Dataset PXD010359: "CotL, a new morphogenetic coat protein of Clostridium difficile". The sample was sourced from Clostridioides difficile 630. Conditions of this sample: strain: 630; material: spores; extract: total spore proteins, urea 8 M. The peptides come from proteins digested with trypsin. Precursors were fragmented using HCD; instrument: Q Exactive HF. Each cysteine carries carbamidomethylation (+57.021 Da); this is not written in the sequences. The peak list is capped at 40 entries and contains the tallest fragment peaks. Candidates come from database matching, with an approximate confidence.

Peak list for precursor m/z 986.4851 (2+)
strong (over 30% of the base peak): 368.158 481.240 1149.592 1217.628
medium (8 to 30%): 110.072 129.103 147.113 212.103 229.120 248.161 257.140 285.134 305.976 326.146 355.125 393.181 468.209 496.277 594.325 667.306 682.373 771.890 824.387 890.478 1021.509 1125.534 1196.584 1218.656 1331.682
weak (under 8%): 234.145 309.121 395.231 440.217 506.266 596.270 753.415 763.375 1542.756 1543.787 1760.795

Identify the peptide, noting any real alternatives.
LDSNPNNPVMHASVTFTK
ID confidence: 0.99

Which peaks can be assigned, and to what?
- H immonium, 110.07
- y1-H2O, 129.10
- y1, 147.11
- b2, 229.12
- y2, 248.16
- int NPN, 326.15
- y3, 395.23
- y4, 496.28
- y6, 682.37
- y7, 753.42
- y14-NH3++, 763.38
- y14++, 771.89
- y8, 890.48
- y9, 1021.51
- y11, 1217.63
- y12, 1331.68
- y14, 1542.76

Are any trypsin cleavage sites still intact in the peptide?
No.

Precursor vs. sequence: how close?
The error is +1.8 ppm relative to the theoretical m/z of 986.4833.